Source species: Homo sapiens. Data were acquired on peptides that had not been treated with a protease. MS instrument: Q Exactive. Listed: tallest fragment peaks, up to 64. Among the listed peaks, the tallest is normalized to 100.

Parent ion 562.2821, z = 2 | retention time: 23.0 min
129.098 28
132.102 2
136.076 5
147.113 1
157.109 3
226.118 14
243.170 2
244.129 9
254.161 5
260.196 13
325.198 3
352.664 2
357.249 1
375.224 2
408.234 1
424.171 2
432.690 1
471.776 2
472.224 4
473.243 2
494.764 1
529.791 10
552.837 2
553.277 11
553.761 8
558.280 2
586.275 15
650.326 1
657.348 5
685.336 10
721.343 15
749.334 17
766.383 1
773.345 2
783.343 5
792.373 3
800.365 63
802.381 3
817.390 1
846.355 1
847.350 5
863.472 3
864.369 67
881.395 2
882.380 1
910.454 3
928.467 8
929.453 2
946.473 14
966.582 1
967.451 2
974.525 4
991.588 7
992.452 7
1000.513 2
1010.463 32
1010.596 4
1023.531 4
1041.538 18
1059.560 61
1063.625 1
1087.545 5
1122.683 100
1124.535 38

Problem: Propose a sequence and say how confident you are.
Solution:
- RPAM[+15.9949]NYDKL | 99%

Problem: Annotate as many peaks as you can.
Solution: y1 (132.102), y2 (260.196), y3 (375.224), y8 (967.451), b2 (254.161), b3 (325.198), b4 (472.224), b5 (586.275), b6 (749.334), b7 (864.369), b7^2+ (432.690), b8 (992.452), y2-NH3 (243.170), b4-CH4SO (408.234), b6-CH4SO (685.336), b7-CH4SO (800.365), b7-H2O (846.355), b7-NH3 (847.350), b7-NH3^2+ (424.171), b8-CH4SO (928.467), a5 (558.280), a6 (721.343), parent-H2O^2+ (553.277), parent-NH3^2+ (553.761), immonium Y (136.076)

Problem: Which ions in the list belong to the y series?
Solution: y1, y2, y3 and y8.